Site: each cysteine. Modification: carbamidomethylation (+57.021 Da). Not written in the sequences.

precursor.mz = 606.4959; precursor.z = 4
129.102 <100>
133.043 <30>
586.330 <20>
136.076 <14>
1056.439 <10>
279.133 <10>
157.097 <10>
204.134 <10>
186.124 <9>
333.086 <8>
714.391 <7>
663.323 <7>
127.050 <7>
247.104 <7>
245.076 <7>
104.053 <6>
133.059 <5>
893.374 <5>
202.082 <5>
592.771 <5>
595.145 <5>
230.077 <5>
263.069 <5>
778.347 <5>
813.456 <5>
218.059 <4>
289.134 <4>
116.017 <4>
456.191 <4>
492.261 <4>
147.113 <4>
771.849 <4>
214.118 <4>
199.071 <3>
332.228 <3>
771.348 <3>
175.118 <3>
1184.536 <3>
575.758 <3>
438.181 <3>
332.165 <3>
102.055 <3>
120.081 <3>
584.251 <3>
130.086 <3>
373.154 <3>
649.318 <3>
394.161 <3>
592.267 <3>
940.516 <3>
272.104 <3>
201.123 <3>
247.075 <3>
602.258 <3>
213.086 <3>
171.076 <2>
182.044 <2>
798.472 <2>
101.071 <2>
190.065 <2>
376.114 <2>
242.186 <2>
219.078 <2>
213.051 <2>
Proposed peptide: GVCGDMDM(ox)DEIKYDDGNCKGK (tentative); or GVCGDM(ox)DMDEIKYDDGNCKGK (tentative)
Observed mass: 2421.954 Da
Annotation for the leading candidate: a2 = 129.10, immonium C(cam) = 133.04, immonium Y = 136.08, y9 = 1056.44, b2 = 157.10, y2 = 204.13, y2-H2O = 186.12, int(CGD) = 333.09, y6 = 663.32, int(DE) = 245.08, immonium M = 104.05, y8 = 893.37, y10^2+ = 592.77, int(DM(ox)) = 263.07, y7 = 778.35, int(CG) = 218.06, a3 = 289.13, y4 = 492.26, y1 = 147.11, y13^2+ M+1 = 771.85, y3 = 332.23, y13^2+ = 771.35, y10 = 1184.54, y6^2+ = 332.17, immonium E = 102.06, y1-NH3 = 130.09, y11^2+ = 649.32, int(DM) = 247.08, int(CG-CO) = 190.07, int(IK) = 242.19, int(DM-CO) = 219.08

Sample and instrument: Sample species: Arabidopsis thaliana. Proteolysis was carried out with trypsin. Acquisition: HCD on Q Exactive Plus.